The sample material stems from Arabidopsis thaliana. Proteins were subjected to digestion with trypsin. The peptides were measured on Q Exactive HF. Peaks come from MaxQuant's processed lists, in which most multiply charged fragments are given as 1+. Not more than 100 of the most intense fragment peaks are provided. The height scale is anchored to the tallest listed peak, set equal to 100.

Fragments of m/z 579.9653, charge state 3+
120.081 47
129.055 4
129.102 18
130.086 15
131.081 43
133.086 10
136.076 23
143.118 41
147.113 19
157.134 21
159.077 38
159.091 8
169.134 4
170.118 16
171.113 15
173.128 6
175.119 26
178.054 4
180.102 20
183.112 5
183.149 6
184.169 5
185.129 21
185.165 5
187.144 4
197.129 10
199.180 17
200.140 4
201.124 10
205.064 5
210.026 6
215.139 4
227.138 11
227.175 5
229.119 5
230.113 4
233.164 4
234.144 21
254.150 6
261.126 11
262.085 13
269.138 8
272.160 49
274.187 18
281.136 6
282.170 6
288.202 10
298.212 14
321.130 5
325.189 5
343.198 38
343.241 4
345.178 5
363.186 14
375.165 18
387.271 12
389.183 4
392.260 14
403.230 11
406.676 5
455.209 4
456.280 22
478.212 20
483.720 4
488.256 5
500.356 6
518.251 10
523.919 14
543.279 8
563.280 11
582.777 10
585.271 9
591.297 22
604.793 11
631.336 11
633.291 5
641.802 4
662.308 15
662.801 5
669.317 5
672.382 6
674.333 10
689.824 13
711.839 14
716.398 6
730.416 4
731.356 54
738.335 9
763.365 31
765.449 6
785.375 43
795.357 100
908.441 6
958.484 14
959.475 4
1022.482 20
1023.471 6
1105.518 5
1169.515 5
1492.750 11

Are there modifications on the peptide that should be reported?
Yes. To report: oxidation on M7 and oxidation on M11.

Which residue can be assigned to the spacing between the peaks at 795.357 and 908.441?
The observed gap, 113.084, agrees with the residue mass of leucine or isoleucine (L/I), 113.084.

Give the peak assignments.
147.113 = y1; 234.144 = y2; 363.186 = y3; 478.212 = y4; 591.297 = y5; 738.335 = y6; 795.357 = y7; 908.441 = y8; 1022.482 = y9; 1169.515 = y10; 585.271 = y10++; 641.802 = y11++; 159.077 = b2; 272.160 = b3; 343.198 = b4; 456.280 = b5; 716.398 = b7; 129.102 = y1-H2O; 130.086 = y1-NH3; 345.178 = y3-H2O; 674.333 = y6-CH4SO; 731.356 = y7-CH4SO; 958.484 = y9-CH4SO; 1105.518 = y10-CH4SO; 633.291 = y11-NH3++; 689.824 = y12-NH3++; 254.150 = b3-H2O; 325.189 = b4-H2O; 131.081 = a2; 298.212 = int. LAI; 488.256 = int. ILM[Oxidation]N

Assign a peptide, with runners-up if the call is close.
SALAILM[Oxidation]NLGM[Oxidation]IDESK
Confidence in the match: high, 99%